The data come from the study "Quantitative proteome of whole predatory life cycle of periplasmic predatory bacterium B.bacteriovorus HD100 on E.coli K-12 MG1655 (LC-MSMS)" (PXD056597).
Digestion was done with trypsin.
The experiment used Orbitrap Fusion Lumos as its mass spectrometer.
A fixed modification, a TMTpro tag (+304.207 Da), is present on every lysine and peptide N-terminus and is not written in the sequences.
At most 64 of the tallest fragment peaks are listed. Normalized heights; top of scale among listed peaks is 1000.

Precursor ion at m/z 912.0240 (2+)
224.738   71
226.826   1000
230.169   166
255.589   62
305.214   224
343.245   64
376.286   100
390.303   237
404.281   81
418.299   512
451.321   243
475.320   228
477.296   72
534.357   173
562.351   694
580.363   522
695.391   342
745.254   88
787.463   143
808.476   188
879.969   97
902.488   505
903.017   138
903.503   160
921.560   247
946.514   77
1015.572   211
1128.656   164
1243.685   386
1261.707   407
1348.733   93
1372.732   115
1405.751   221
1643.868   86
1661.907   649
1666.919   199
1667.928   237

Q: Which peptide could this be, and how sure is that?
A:
#1 LGSPQDLIDEK - 99%

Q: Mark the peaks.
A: b3 = 562.351, y2 = 580.363, b1 = 418.299, b6 = 902.488, y8 = 1261.707, b9 = 1243.685, y3 = 695.391, y5 = 921.560, y1 = 451.321, a1 = 390.303, b2 = 475.320, cleaved tag = 305.214, y10 = 1405.751, b7 = 1015.572, y4 = 808.476, a3 = 534.357, b8 = 1128.656, precursor-NH3^2 = 903.503, b5 = 787.463, precursor-H2O^2 = 903.017, b10 = 1372.732, y9 = 1348.733

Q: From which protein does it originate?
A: Exodeoxyribonuclease 7 large subunit (xseA, Q6MR97), residues 371 to 381.